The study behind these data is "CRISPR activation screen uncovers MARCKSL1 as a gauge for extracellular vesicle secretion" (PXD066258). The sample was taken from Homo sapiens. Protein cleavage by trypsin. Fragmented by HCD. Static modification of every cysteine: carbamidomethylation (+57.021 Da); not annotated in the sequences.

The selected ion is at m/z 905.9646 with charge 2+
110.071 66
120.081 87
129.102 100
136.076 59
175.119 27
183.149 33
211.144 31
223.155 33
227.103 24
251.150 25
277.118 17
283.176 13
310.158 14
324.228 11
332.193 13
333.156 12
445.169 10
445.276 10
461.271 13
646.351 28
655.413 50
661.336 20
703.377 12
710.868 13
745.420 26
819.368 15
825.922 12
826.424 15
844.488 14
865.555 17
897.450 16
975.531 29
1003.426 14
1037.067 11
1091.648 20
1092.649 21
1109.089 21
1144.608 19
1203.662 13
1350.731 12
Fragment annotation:
461.271: y5
646.351: y7 +GQ
745.420: y8 +V
844.488: y9 +V
975.531: y10 +M
333.156: b3 +QGF
129.102: y1-H2O
445.169: b4-NH3
819.368: b7-NH3
897.450: precursor-NH3²⁺
120.081: imm. F
Candidate peptides: {"QGFEFNIMVVGQSGLGK": 0.90}
Mods: none
Molecular formula: C81H127N21O24S
Calculated mass: 1809.9084 Da
Precursor mass error: +3.5 ppm
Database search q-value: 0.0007
Source protein: Septin-9 (SEPTIN9, Q9UHD8)
Location: 295-311
Taxon: Homo sapiens